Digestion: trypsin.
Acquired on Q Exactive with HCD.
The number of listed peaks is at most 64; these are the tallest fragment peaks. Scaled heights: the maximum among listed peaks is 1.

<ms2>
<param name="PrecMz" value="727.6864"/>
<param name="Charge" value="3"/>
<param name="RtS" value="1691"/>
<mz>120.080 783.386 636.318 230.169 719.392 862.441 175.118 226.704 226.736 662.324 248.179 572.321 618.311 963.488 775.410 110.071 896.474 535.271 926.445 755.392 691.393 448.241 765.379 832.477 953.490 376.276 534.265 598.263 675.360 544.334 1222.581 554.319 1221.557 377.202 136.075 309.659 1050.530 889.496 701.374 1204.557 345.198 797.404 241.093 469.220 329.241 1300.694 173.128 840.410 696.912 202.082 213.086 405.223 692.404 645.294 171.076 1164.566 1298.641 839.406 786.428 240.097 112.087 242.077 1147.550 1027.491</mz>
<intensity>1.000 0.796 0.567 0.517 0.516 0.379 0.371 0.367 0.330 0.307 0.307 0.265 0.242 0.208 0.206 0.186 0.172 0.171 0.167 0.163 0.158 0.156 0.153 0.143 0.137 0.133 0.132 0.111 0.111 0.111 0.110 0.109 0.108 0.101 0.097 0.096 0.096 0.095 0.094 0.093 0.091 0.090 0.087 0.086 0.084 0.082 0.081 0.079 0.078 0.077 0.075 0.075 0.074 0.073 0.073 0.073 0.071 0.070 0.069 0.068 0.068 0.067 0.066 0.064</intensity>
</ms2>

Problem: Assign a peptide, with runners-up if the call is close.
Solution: (+229.16)-M(+15.99)ASTFIGNSTSIQEM(+15.99)FR 99%

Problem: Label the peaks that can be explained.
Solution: y1 at 175.118; y3 at 469.220; y4 at 598.263; y6 at 839.406; y8 at 1027.491; b1 at 377.202; b2 at 448.241; b3 at 535.271; b4 at 636.318; b5 at 783.386; b6 at 896.474; b7 at 953.490; y3-CH4SO at 405.223; y4-CH4SO at 534.265; y5-CH4SO at 662.324; y6-CH4SO at 775.410; y7-CH4SO at 862.441; y8-CH4SO at 963.488; y9-CH4SO at 1050.530; y10-CH4SO at 1164.566; b4-CH4SO at 572.321; b4-H2O at 618.311; b5-CH4SO at 719.392; b5-H2O at 765.379; b6-CH4SO at 832.477; b7-CH4SO at 889.496; a5 at 755.392; immonium R-NH3 at 112.087; immonium F at 120.080; whole tag at 230.169